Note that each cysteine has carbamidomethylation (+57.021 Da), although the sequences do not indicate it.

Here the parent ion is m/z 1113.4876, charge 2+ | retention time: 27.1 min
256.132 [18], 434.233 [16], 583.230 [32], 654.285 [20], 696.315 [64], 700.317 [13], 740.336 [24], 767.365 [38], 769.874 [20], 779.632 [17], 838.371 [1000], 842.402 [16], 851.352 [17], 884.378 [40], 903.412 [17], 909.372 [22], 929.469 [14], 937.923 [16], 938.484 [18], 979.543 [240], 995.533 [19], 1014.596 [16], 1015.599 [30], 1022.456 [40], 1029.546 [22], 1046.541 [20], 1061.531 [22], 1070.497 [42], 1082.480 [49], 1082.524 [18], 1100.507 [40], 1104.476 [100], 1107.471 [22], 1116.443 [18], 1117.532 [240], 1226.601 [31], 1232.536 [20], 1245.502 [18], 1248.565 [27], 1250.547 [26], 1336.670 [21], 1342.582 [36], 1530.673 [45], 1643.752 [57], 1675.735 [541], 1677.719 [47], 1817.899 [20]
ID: ANMHELGMGTTGNNSNYGTTR [60%]
Labelled peaks: y4 (434.23), y13 (1342.58), y15 +GM (1530.67), y16 +L (1643.75), b5 (583.23), b6 +L (696.32), b8 +GM (884.38), precursor-H2O^2 (1104.48)

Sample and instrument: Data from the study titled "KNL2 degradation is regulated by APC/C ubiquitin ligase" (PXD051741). Species of origin: Arabidopsis thaliana. The sample: extract: IgG bead affinity purification, in-gel tryptic digest. Digestion: trypsin. Acquisition instrument: maXis.